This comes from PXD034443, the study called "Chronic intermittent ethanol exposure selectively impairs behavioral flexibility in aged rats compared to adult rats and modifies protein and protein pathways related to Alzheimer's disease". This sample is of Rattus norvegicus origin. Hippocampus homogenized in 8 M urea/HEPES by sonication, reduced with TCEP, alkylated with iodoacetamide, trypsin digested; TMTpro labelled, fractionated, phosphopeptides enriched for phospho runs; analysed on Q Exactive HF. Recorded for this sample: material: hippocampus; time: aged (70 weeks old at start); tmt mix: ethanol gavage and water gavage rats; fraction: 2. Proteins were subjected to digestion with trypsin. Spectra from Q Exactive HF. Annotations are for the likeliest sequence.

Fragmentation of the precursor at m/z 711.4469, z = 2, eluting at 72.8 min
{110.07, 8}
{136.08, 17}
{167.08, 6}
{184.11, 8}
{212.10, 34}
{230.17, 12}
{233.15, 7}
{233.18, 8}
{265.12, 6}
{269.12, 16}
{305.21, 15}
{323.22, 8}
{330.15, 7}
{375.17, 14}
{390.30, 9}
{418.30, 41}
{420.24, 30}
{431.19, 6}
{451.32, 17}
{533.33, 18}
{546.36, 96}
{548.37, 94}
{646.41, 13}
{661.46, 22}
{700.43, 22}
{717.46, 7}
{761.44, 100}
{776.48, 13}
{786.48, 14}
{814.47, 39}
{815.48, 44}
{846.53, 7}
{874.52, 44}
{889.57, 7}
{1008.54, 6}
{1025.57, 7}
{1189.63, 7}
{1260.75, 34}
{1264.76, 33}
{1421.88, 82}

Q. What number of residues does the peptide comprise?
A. Peptide length = 7 residues.

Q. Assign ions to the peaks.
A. 451.32 y1 +K[TMTpro] | 548.37 y2 +P | 661.46 y3 +I | 776.48 y4 +D | 889.57 y5 +I | 420.24 b1 +[TMTpro]-D | 533.33 b2 +I | 646.41 b3 +I | 761.44 b4 +D | 874.52 b5 +I | 846.53 a5 | 1421.88 prec | 305.21 whole tag

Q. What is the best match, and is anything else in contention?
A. [TMTpro]-DIIDIPK[TMTpro] [0.99]

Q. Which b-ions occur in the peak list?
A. b1, b2, b3, b4 and b5.